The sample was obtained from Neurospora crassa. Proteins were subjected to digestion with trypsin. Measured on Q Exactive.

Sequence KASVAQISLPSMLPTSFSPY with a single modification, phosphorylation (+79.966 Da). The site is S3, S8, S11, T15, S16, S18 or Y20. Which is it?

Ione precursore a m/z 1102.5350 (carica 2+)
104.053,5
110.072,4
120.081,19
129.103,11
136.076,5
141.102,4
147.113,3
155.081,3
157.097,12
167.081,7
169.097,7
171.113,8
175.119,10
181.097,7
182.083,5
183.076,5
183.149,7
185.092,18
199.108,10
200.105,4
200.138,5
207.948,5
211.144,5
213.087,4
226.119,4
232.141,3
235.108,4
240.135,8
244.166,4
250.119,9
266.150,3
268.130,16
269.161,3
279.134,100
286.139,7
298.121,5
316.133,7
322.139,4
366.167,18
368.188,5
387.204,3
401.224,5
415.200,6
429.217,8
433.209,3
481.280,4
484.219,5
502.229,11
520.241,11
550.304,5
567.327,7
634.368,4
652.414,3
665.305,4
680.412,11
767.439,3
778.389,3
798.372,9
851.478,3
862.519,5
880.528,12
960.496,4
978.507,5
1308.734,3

The fragment evidence, b6 at 665.305 and b7 at 778.389, agrees with S3 but not with S8. S3 accounts for b6 at 665.305, b7 at 778.389 and b9 at 978.507, which S11 cannot do. b6 at 665.305, y7 at 798.372 and b9 at 978.507 will fit S3 but will not fit T15. Modification site S3, peptide KAS(+79.97)VAQISLPSMLPTSFSPY.

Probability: 0.99
Marked peaks: 104.053: imm. M, 120.081: imm. F, 136.076: imm. Y, 157.097: PS-CO internal, 167.081: PS-H2O internal, 171.113: VA internal, 181.097: PT-H2O internal, 182.083: y1, 183.149: LP-CO internal, 185.092: PS internal, 199.108: PT internal, 200.105: AQ internal, 200.138: b2, 211.144: LP internal, 235.108: SF internal, 268.130: PTS-H2O internal, 269.161: b3-H3PO4, 279.134: y2, 286.139: PTS internal, 298.121: PSM-H2O internal, 316.133: PSM internal, 322.139: SFS internal, 366.167: y3, 429.217: LPSM internal, 433.209: PTSF internal, 520.241: PTSFS internal, 567.327: b6-H3PO4, 665.305: b6, 680.412: b7-H3PO4, 767.439: b8-H3PO4, 778.389: b7, 798.372: y7, 880.528: b9-H3PO4, 960.496: b9-H2O, 978.507: b9, 1308.734: b13-H3PO4